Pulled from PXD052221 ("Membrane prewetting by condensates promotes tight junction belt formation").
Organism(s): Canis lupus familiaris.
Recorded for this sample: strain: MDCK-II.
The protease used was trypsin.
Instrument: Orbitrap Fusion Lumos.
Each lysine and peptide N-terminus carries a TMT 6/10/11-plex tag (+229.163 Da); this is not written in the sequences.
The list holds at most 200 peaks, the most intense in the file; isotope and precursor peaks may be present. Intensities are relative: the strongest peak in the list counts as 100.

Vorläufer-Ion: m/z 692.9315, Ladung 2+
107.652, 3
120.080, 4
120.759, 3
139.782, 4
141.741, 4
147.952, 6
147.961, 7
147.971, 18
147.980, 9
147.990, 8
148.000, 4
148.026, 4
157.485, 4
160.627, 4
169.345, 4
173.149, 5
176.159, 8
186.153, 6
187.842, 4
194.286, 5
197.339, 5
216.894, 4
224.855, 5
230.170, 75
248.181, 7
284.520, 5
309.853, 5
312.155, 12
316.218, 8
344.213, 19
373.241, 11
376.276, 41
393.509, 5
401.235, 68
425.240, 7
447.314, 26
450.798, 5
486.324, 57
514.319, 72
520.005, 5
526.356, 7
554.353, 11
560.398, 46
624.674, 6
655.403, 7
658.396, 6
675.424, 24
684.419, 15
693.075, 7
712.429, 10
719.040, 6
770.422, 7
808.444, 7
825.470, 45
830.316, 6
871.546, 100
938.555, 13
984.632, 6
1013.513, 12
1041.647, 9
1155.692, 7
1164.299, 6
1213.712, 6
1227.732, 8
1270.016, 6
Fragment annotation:
  376.276 y1
  447.314 y2
  560.398 y3
  675.424 y4
  871.546 y6
  984.632 y7
  1041.647 y8
  344.213 b1
  401.235 b2
  514.319 b3
  825.470 b6
  938.555 b7
  658.396 y4-17
  808.444 b6-17
  316.218 a1
  373.241 a2
  486.324 a3
  684.419 p-17^2
  312.155 PVD internal
  425.240 LPVD internal
  230.170 tag ion
Candidates, best first:
1. NGLPVDIAK, 99%
PTMs: only the fixed ones
Molecular formula: C57[13C]8H111N13[15N]2O17
Precursor error: -0.5 ppm
Intensity explained: 71%
Bond coverage: 7 of 8
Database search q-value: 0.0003
Order taken from the database: P4-V5